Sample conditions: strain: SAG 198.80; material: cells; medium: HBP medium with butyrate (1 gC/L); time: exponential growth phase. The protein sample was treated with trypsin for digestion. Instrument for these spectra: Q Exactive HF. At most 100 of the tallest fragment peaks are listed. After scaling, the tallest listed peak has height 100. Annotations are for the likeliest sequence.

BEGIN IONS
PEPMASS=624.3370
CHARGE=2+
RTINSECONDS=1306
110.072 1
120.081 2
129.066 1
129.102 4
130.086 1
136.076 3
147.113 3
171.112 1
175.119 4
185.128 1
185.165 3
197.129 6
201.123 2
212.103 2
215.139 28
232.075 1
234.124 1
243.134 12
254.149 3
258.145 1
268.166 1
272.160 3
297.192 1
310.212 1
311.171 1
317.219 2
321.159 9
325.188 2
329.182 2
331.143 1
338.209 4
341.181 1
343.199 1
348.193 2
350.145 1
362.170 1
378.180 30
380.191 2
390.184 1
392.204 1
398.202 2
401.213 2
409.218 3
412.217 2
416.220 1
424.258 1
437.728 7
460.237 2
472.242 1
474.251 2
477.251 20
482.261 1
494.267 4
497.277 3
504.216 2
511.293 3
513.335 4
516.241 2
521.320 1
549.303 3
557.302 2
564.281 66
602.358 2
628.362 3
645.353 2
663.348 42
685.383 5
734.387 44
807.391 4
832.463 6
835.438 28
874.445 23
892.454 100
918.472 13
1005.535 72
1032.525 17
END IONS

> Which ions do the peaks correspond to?
y1 +K = 147.11, y2 +C(pam) = 321.16, y3 +G = 378.18, y4 +V = 477.25, y5 +S = 564.28, y6 +V = 663.35, y7 +A = 734.39, y8 +T = 835.44, y9 +G = 892.45, y10 +L = 1005.54, b2 +EI = 243.13, y1-H2O = 129.10, y1-NH3 = 130.09, y8-H2O^2 = 409.22, y9-H2O = 874.45, y9-H2O^2 = 437.73, y10-H2O^2 = 494.27, b3-H2O = 338.21, a2 = 215.14, LG internal = 171.11, GC(pam) internal = 232.08, LGT-H2O internal = 254.15, AVS internal = 258.15, LGT internal = 272.16, GTAV internal = 329.18, VGC(pam) internal = 331.14, LGTA internal = 343.20

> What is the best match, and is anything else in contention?
1. EILGTAVSVGC(pam)K 90%